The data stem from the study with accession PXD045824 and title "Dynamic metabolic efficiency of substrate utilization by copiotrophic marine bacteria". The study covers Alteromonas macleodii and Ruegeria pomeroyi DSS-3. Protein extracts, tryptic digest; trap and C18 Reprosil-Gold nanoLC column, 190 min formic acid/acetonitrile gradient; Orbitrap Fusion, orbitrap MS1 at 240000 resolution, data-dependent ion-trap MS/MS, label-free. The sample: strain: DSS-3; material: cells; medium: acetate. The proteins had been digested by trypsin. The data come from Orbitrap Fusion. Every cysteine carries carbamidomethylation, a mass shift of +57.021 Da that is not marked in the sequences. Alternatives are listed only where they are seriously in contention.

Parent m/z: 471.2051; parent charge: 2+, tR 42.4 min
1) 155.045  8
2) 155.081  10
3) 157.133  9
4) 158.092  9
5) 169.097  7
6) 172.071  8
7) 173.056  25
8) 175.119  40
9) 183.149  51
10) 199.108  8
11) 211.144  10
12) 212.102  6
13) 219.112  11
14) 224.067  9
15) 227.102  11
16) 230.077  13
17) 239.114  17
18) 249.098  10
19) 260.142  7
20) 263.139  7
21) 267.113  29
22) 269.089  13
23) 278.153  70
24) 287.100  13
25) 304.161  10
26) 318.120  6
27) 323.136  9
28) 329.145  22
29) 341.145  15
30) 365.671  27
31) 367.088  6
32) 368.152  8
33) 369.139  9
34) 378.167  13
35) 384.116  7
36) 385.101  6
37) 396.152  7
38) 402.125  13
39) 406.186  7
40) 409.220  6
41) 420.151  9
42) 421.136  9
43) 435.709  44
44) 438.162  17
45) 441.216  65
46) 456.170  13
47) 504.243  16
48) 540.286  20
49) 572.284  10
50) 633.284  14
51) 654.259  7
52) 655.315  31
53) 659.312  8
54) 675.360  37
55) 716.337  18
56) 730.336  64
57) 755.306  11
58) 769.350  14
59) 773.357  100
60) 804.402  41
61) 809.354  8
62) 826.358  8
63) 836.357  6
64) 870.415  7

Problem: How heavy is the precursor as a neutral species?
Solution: From (m/z − 1.00728) × 2 we get 940.396 Da.

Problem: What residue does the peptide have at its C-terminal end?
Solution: Lysine (K).

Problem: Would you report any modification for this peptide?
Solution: Nope.

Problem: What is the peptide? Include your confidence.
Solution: DGNDVYMK
Probability: 99%

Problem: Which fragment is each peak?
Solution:
y2	278.153
y3	441.216
y5	655.315
b2	173.056
internal NDV	329.145
y4	540.286
y6	769.350
internal DVY	378.167
b4	402.125
b3	287.100
b3-18	269.089
b2-18	155.045
y7-17	809.354
y2-18	260.142
b4-18	384.116
b4-17	385.101
Probable co-eluting peptide: APGGSYAYR, charge 2, m/z 471.23; its peaks: b2 169.097, y1 175.119, y3 409.220, y4 572.284, y5 659.312, y6 716.337, y7 773.357, y8 870.415